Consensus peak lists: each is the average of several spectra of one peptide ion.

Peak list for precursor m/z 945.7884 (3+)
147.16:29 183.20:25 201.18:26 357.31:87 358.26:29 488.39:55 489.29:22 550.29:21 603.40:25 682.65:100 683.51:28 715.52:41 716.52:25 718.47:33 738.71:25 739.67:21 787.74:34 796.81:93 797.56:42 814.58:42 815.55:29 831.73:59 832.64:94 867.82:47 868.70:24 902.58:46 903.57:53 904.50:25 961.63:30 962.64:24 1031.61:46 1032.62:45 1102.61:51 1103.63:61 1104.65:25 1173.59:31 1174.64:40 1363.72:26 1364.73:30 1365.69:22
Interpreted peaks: y1 +K (147.16) | y3 +PI (357.31) | y4 +M (488.39) | y5 +D (603.40) | y6 +D (718.47) | y8 +AL (902.58) | y9 +E (1031.61) | y10 +A (1102.61) | y11 +A (1173.59) | b6 (715.52) | b7 +V (814.58) | b8 +F (961.63) | b12 (1363.72) | b12(2+) (682.65) | b13(2+) +L (738.71) | b14(2+) +D (796.81) | b16(2+) +AA (867.82) | b22(2+) (1174.64) | b15(2+) or y7 (831.73) | y4 M+1 (489.29) | b6 M+1 (716.52) | b7 M+1 (815.55)
Interpretation: VLHHLDVFDDGDLDAAAEALDDMPIK (confidence 99%)
PTMs: none
Chemical formula: C124H191N31O43S
Share of listed intensity explained: 61%
Cleavages seen: 15 of 25
Residues whose order the peaks leave open: V1-D6, D9-D12, A19-L20, P24-I25

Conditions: Source species: Zea mays. Fragmentation mode: HCD. The fragment scans are low resolution (about ±0.5 m/z).